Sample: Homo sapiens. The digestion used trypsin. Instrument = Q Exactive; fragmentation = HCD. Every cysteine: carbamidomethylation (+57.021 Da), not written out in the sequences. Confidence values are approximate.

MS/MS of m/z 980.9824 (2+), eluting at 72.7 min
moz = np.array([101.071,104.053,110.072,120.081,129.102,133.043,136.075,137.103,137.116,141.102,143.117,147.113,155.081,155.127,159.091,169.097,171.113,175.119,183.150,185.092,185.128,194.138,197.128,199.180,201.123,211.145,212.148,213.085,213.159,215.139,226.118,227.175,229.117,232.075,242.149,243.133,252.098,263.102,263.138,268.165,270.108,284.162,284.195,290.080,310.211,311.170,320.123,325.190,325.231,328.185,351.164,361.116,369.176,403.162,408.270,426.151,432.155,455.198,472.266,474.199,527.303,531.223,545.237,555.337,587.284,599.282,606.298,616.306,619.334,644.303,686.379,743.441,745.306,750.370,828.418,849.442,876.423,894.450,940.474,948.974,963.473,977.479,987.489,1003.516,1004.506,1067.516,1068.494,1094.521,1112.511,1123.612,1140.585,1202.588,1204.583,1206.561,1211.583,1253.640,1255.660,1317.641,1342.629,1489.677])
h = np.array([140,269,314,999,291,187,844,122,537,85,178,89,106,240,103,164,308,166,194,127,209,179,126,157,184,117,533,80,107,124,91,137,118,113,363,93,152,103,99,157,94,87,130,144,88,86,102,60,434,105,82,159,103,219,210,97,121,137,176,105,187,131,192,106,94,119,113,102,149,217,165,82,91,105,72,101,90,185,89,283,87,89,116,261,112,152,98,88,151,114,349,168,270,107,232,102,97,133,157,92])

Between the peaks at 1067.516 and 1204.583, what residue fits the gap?
The peaks are 137.067 apart, matching histidine (H) with residue mass 137.059.

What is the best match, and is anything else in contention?
* VAACELLHSMVMFM[Oxidation]LGK[Label:13C(6)15N(2)]	0.99

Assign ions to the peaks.
  104.05 immonium M
  110.07 immonium H
  120.08 immonium F
  133.04 immonium C(cam)
  137.12 y1-H2O
  143.12 a2
  155.13 y1
  171.11 b2
  194.14 y2-H2O
  212.15 y2
  242.15 b3
  325.23 y3
  361.12 int(ACE)
  403.16 int(CEL)
  408.27 y4-CH4SO
  426.15 int(MFM[Oxidation])
  432.16 int(AACE)
  472.27 y4
  474.20 int(ACEL)
  531.22 b5
  555.34 y5-CH4SO
  606.30 b11(2+)
  616.31 a6
  619.33 y5
  644.30 b6
  686.38 y6-CH4SO
  750.37 y6
  849.44 y7
  894.45 b8
  963.47 b9-H2O
  1003.52 y9-CH4SO
  1067.52 y9
  1094.52 b10-H2O
  1112.51 b10
  1204.58 y10
  1211.58 b11
  1317.64 y11
  1342.63 b12
  1489.68 b13

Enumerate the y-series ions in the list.
y1, y2, y3, y4, y5, y6, y7, y9, y10 and y11.

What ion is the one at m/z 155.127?
The identity of the m/z 155.127 peak is y1: the last residue (K), charge 1+.

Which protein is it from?
DNA-dependent protein kinase catalytic subunit (PRKDC, P78527), residues 928 to 944.

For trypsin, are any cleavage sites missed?
No site was missed.